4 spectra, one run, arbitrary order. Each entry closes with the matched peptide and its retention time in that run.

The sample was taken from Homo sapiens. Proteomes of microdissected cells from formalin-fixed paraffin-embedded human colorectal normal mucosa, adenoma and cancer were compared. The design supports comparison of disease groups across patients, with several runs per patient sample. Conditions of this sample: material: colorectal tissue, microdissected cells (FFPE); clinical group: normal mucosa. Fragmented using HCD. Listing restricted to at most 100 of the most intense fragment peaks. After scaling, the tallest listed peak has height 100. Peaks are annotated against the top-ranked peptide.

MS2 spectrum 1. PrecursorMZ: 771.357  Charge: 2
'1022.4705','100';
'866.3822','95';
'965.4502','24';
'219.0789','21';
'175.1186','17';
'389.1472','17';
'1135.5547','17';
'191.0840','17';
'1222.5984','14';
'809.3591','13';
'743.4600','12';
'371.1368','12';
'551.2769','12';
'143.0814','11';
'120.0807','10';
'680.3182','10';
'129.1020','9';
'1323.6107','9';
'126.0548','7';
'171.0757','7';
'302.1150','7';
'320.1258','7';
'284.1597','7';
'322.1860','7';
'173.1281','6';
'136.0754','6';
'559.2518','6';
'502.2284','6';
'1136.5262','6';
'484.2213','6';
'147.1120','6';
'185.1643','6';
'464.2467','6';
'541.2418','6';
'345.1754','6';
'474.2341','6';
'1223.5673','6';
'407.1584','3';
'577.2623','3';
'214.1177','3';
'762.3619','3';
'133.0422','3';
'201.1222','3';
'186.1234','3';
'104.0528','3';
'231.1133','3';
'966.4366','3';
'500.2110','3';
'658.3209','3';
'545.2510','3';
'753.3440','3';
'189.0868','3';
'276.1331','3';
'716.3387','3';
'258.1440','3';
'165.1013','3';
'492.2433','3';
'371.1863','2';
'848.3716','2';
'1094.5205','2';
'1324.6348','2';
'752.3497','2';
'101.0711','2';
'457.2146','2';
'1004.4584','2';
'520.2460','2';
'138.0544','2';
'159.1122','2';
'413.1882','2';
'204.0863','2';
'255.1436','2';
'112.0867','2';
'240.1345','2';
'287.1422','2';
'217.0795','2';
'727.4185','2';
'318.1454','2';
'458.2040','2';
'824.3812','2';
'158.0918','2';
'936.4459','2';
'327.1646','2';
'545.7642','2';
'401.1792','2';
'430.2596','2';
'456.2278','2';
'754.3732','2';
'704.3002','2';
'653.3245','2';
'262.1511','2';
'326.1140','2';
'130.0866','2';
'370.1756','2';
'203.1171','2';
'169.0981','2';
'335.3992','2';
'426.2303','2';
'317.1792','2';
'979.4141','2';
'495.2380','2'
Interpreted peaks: 175.1186 is y1 +R | 262.1511 is y2 +S | 464.2467 is y4 +TT | 551.2769 is y5 +S | 680.3182 is y6 +E | 809.3591 is y7 +E | 866.3822 is y8 +G | 965.4502 is y9 +V | 1022.4705 is y10 +G | 1135.5547 is y11 +L | 219.0789 is b2 +SM | 320.1258 is b3 +T | 407.1584 is b4 +S | 520.2460 is b5 +L | 577.2623 is b6 +G | 158.0918 is y1-NH3 | 848.3716 is y8-H2O | 1004.4584 is y10-H2O | 302.1150 is b3-H2O | 389.1472 is b4-H2O | 502.2284 is b5-H2O | 559.2518 is b6-H2O | 658.3209 is b7-H2O | 191.0840 is a2 | 492.2433 is a5 | 171.0757 is int. TS-H2O | 173.1281 is int. SL-CO | 189.0868 is int. TS | 201.1222 is int. SL | 214.1177 is int. GVG | 217.0795 is int. ES | 240.1345 is int. SLG-H2O | 258.1440 is int. SLG | 104.0528 is imm. M | 112.0867 is imm. R-NH3
Proposed peptide: SMTSLGVGEESTTSR
Confidence: 99%
tR = 75.0 min

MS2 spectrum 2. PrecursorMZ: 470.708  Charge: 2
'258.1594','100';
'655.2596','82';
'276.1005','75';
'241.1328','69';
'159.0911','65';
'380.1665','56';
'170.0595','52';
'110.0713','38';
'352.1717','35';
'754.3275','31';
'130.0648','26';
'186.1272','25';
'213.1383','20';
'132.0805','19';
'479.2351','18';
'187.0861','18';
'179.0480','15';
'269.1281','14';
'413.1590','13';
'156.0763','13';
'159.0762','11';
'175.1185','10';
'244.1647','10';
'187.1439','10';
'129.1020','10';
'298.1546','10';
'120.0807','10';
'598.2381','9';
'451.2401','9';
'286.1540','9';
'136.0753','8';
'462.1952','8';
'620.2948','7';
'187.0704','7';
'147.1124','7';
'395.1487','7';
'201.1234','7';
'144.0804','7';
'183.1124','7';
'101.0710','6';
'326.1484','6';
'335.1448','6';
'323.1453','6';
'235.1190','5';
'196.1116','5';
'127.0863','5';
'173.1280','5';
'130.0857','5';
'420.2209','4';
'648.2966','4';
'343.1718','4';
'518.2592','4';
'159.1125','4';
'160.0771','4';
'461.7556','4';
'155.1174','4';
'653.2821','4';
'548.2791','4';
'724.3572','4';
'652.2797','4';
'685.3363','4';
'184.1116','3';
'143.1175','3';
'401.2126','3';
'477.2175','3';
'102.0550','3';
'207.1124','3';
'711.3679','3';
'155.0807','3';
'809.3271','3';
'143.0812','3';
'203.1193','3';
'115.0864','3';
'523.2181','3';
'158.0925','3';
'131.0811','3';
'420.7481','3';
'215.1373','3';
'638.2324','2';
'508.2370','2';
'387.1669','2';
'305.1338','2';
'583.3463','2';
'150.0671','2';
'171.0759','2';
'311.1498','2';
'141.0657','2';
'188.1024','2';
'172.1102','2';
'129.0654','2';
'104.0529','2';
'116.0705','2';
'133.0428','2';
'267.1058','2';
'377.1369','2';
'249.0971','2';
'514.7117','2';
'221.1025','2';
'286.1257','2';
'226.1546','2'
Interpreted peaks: 179.0480 is y1 +C[Carbamidomethyl] | 276.1005 is y2 +P | 413.1590 is y3 +H | 598.2381 is y5 +GQ | 655.2596 is y6 +G | 754.3275 is y7 +V | 286.1540 is b2 +WV | 343.1718 is b3 +G | 395.1487 is y3-H2O | 638.2324 is y6-NH3 | 258.1594 is a2 | 462.1952 is precursor-NH3++ | 323.1453 is int. GQH | 380.1665 is int. GGQH | 101.0710 is imm. Q | 110.0713 is imm. H | 133.0428 is imm. C(cam) | 159.0911 is imm. W
Proposed peptide: WVGGQHPC[Carbamidomethyl]
Confidence: 99%
tR = 37.7 min

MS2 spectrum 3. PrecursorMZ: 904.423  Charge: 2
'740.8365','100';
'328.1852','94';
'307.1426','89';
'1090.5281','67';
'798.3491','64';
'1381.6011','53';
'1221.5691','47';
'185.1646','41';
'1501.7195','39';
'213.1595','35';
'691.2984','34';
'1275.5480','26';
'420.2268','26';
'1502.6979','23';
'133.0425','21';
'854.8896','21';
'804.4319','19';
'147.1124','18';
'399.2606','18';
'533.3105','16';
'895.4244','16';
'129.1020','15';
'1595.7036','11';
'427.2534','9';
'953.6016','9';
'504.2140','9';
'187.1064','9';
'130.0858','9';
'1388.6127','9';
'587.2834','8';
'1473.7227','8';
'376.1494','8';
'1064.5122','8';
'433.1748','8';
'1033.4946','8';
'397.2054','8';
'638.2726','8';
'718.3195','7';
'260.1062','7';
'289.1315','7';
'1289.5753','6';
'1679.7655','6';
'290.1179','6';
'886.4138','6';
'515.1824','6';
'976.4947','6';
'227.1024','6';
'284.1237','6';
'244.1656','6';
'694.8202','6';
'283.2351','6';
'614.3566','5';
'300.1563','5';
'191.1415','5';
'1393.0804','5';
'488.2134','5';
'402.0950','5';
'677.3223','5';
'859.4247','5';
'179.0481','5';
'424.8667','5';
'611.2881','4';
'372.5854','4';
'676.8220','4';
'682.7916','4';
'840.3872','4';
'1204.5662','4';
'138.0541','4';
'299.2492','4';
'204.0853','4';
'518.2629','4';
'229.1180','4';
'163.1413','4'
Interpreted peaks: 147.1124 is y1 +K | 307.1426 is y2 +C[Carbamidomethyl] | 420.2268 is y3 +L | 533.3105 is y4 +I | 804.4319 is y6 +RD | 976.4947 is y8 +GD | 1033.4946 is y9 +G | 1090.5281 is y10 +G | 1221.5691 is y11 +M | 611.2881 is y11++ | 1381.6011 is y12 +C[Carbamidomethyl] | 691.2984 is y12++ | 740.8365 is y13++ +V | 1595.7036 is y14 +D | 798.3491 is y14++ | 854.8896 is y15++ +L | 213.1595 is b2 +VL | 328.1852 is b3 +D | 427.2534 is b4 +V | 587.2834 is b5 +C[Carbamidomethyl] | 718.3195 is b6 +M | 1275.5480 is b12 | 638.2726 is b12++ | 1388.6127 is b13 +I | 694.8202 is b13++ | 1501.7195 is b14 +L | 129.1020 is y1-H2O | 130.0858 is y1-NH3 | 289.1315 is y2-H2O | 290.1179 is y2-NH3 | 682.7916 is y12-NH3++ | 185.1646 is a2 | 399.2606 is a4 | 1473.7227 is a14 | 895.4244 is precursor-H2O++ | 229.1180 is int. LD | 260.1062 is int. VC[Carbamidomethyl] | 488.2134 is int. LDVC[Carbamidomethyl] | 133.0425 is imm. C(cam)
Proposed peptide: VLDVC[Carbamidomethyl]MGGGDRDILC[Carbamidomethyl]K
Confidence: 90%
tR = 120.0 min

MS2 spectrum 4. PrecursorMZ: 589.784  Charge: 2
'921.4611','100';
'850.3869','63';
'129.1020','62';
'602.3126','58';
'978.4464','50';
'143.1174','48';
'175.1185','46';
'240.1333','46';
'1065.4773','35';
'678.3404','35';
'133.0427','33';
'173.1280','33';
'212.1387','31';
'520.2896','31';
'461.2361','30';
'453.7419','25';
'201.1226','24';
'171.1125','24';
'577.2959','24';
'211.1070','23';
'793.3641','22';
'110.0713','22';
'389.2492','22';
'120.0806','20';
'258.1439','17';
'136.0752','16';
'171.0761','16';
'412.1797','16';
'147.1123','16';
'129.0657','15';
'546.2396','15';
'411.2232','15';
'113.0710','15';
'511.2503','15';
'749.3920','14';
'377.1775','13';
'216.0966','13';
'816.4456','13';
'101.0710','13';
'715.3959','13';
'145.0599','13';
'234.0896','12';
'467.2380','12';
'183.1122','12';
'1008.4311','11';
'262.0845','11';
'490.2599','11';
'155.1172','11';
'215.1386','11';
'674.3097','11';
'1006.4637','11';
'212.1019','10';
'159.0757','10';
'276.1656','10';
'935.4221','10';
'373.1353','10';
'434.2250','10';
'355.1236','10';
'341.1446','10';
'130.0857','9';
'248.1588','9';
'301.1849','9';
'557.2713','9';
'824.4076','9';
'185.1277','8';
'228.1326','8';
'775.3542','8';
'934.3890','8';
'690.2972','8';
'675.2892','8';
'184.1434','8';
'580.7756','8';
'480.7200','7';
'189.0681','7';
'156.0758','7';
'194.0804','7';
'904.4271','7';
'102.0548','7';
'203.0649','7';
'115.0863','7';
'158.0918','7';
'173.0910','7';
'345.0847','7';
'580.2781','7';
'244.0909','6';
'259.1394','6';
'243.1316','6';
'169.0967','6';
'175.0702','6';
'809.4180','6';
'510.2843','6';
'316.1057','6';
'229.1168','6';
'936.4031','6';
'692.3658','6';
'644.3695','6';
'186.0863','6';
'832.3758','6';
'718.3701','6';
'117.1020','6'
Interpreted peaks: 175.1185 is y1 +R | 377.1775 is y3 +SD | 490.2599 is y4 +I | 577.2959 is y5 +S | 678.3404 is y6 +T | 793.3641 is y7 +D | 850.3869 is y8 +G | 978.4464 is y10 +GA | 1065.4773 is y11 +S | 201.1226 is b2 +LS | 258.1439 is b3 +G | 158.0918 is y1-NH3 | 775.3542 is y7-H2O | 832.3758 is y8-H2O | 480.7200 is y10-H2O++ | 183.1122 is b2-H2O | 240.1333 is b3-H2O | 173.1280 is a2 | 580.7756 is precursor-H2O++ | 186.0863 is int. GAG | 216.0966 is int. SGA | 244.0909 is int. AGD
Proposed peptide: LSGAGDTSISDR
Confidence: 99%
tR = 44.0 min